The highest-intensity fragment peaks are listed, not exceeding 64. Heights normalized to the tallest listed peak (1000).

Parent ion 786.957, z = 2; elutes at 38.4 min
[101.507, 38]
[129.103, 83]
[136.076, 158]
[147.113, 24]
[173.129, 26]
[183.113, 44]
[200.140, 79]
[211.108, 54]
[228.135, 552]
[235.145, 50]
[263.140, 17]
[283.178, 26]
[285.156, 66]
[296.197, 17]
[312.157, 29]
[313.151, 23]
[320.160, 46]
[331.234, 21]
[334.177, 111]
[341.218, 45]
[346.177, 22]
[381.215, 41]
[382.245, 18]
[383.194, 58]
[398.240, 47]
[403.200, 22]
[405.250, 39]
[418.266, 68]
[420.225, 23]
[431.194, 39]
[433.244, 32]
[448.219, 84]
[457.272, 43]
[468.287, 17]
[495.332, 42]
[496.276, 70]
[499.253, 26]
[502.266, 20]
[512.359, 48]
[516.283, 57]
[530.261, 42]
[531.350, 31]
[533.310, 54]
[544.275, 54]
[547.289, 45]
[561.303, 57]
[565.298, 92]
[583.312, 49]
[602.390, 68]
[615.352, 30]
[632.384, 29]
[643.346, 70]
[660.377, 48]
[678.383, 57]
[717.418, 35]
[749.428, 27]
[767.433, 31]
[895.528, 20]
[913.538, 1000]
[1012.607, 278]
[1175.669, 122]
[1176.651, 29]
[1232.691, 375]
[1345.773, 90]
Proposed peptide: LNIGYVPVDALSIAK
Match probability: 99%
Modifications: none; Chemical formula: C73H121N17O21; Theoretical neutral mass: 1571.8923 Da; Matched intensity: 82%; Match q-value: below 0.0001; From protein: Indolepyruvate oxidoreductase subunit beta 2 (iorB2, Q6LZB5); Location: 120-134; Species: Methanococcus maripaludis; Observed mass: 1571.899 Da
Matched peaks:
[101.507, 38] <?>
[129.103, 83] <y1-H2O>
[136.076, 158] <Y immonium>
[147.113, 24] <y1>
[173.129, 26] <?>
[183.113, 44] <?>
[200.140, 79] <a2>
[211.108, 54] <b2-NH3>
[228.135, 552] <b2>
[235.145, 50] <internal YV-CO>
[263.140, 17] <internal YV>
[283.178, 26] <?>
[285.156, 66] <internal NIG>
[296.197, 17] <internal VPV>
[312.157, 29] <internal PVD>
[313.151, 23] <?>
[320.160, 46] <internal GYV>
[331.234, 21] <y3>
[334.177, 111] <internal IGY>
[341.218, 45] <b3>
[346.177, 22] <?>
[381.215, 41] <b4-NH3>
[382.245, 18] <?>
[383.194, 58] <internal PVDA>
[398.240, 47] <b4>
[403.200, 22] <?>
[405.250, 39] <?>
[418.266, 68] <y4>
[420.225, 23] <?>
[431.194, 39] <?>
[433.244, 32] <internal IGYV>
[448.219, 84] <internal NIGY>
[457.272, 43] <y9++>
[468.287, 17] <?>
[495.332, 42] <?>
[496.276, 70] <internal PVDAL>
[499.253, 26] <?>
[502.266, 20] <?>
[512.359, 48] <?>
[516.283, 57] <?>
[530.261, 42] <?>
[531.350, 31] <y5>
[533.310, 54] <a5>
[544.275, 54] <b5-NH3>
[547.289, 45] <?>
[561.303, 57] <b5>
[565.298, 92] <?>
[583.312, 49] <internal PVDALS>
[602.390, 68] <y6>
[615.352, 30] <?>
[632.384, 29] <?>
[643.346, 70] <b6-NH3>
[660.377, 48] <b6>
[678.383, 57] <?>
[717.418, 35] <y7>
[749.428, 27] <?>
[767.433, 31] <?>
[895.528, 20] <y9-H2O>
[913.538, 1000] <y9>
[1012.607, 278] <y10>
[1175.669, 122] <y11>
[1176.651, 29] <?>
[1232.691, 375] <y12>
[1345.773, 90] <y13>

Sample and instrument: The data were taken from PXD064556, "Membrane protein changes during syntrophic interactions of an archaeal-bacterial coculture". The study covers Nitratidesulfovibrio vulgaris str. Hildenborough and Methanococcus maripaludis S2. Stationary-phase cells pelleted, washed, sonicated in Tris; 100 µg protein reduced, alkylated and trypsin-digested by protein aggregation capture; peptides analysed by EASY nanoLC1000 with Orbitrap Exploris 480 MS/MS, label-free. The sample: treatment: monoculture; material: whole cells; medium: CCMA medium, anaerobic, 37 °C; time: stationary phase. The digestion used trypsin. The mass spectrometer used was Orbitrap Exploris 480, with HCD as the fragmentation method.